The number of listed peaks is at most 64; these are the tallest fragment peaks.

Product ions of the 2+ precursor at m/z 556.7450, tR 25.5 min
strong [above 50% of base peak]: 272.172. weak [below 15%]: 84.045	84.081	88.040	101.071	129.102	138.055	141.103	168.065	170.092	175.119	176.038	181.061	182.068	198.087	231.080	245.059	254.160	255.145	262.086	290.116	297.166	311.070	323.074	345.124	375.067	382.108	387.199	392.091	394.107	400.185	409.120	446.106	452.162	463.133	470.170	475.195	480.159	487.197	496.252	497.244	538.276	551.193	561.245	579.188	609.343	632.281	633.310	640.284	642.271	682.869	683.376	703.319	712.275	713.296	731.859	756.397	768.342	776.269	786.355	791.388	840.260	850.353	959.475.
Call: TDQQC(pam)QYR
Conf.: possible, 40%
Measured neutral mass: 1111.475 Da
Ion assignments: 84.045 -> Imm-Q-NH3; 88.040 -> Imm-D; 101.071 -> Imm-Q; 175.119 -> y1; 640.284 -> y4; 768.342 -> y5

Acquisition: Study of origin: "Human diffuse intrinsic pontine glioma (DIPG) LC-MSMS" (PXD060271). Sample species: Homo sapiens. Sample details: material: cells; extract: anti-Flag immunoprecipitation. enzyme=trypsin. Instrument = Q Exactive HF; fragmentation = HCD.